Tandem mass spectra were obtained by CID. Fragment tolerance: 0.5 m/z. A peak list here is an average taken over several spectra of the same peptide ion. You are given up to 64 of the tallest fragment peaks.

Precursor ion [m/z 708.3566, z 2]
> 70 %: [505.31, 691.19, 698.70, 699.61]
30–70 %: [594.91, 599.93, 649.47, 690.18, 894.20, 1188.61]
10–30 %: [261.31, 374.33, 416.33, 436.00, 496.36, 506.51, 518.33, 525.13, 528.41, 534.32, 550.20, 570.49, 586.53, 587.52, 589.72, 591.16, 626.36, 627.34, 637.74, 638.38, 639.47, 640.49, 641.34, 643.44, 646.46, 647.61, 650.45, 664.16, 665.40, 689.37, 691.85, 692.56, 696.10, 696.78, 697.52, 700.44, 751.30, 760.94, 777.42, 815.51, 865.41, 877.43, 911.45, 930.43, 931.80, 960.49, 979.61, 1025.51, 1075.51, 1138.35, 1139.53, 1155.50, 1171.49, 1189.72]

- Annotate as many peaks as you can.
  261.31  y(2) +NK
374.33  y(3) +L
505.31  y(4) +M
960.49  y(8)
1188.61  y(10) +NN
594.91  y(10)²⁺
911.45  b(8)
1155.50  b(10) +ML
1025.51  b(9)-NH3
699.61  parent-H2O²⁺
506.51  y(4)+i
1189.72  y(10)+i

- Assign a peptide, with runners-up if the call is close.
  NINNNNNIMLNK 99%

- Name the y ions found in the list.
  y2, y3, y4, y8 and y10.

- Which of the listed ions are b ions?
  b8 and b10.

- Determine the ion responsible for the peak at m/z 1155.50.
  The annotation at m/z 1155.50 is b(10), which stands for the first 10 residues (NINNNNNIML), charge 1+.